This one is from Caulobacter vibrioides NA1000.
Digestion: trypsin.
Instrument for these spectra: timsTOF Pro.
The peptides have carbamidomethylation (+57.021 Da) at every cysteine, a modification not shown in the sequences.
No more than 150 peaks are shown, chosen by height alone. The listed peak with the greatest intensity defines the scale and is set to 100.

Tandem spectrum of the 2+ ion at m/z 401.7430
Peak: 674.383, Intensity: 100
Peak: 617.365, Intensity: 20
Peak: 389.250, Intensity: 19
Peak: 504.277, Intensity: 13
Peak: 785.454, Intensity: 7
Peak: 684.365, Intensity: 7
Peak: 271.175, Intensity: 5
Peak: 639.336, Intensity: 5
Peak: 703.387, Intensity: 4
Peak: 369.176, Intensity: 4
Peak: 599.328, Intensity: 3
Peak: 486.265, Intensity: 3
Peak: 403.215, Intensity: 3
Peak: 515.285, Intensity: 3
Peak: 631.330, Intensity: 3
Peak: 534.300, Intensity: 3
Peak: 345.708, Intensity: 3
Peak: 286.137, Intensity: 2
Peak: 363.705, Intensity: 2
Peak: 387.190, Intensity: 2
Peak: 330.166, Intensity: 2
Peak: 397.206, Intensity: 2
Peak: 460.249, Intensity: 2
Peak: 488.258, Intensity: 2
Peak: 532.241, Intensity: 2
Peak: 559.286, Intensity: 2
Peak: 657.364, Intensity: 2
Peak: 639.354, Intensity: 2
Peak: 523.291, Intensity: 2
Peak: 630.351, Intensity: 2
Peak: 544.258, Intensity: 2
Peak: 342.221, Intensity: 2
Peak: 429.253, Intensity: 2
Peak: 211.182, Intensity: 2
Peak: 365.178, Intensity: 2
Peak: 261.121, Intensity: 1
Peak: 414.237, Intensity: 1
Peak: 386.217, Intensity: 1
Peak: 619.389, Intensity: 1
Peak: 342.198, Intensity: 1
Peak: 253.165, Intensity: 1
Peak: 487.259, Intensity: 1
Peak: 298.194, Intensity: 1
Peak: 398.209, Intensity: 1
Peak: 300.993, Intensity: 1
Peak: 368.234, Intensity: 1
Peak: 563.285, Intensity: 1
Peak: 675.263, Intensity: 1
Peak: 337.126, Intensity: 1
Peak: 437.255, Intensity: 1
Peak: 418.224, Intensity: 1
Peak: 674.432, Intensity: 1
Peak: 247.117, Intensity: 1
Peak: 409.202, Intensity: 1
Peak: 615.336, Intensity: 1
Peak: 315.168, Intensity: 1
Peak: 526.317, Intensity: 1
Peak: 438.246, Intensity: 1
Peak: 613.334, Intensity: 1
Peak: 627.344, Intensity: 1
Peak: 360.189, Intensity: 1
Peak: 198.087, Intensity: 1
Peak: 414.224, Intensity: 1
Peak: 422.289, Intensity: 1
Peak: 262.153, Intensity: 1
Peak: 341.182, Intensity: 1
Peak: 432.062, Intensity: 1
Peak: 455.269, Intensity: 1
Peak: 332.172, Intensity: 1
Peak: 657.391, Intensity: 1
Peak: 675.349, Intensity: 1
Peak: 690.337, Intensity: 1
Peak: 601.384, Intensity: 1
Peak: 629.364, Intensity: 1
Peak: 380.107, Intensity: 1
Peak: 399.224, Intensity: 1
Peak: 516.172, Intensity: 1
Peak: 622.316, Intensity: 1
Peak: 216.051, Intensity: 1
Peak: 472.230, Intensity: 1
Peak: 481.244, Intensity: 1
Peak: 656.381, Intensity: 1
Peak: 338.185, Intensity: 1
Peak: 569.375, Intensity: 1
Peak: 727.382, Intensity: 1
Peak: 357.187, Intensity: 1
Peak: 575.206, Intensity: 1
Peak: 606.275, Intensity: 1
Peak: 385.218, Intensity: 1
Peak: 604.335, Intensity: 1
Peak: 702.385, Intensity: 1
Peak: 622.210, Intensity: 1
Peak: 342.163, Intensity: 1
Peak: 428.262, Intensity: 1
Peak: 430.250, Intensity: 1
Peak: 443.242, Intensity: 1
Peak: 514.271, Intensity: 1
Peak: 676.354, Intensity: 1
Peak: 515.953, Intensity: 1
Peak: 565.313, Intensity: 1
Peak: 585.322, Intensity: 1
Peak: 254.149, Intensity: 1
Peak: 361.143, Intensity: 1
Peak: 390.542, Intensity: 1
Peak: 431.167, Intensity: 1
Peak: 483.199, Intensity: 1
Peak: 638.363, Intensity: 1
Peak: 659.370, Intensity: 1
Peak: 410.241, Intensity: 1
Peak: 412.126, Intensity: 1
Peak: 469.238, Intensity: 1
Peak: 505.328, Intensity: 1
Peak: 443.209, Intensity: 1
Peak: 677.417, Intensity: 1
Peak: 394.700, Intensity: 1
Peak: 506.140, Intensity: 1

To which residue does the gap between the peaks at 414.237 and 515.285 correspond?
Subtraction gives 101.048, which matches the residue mass of threonine (T) (101.048).

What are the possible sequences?
KGLDTLR (prob. 99%)

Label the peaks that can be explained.
y6 (674.383) | y5 (617.365) | y3 (389.250) | y4 (504.277) | y2-NH3 (271.175) | y4-H2O (486.265) | b5 (515.285) | internal-GLDT (387.190) | internal-LDT (330.166) | b4-NH3 (397.206) | y6-NH3 (657.364) | b4 (414.237) | y4-NH3 (487.259) | y6-H2O (656.381)

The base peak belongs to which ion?
The peak at m/z 674.383 is the ion y6, which here means the last 6 residues (GLDTLR), charge 1+.

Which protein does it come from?
Pentapeptide repeat protein (CCNA_02342, A0A0H3CBU5), residues 132 to 138.

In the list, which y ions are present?
y3, y4, y5 and y6.

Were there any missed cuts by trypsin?
1, on the C-terminal side of K1.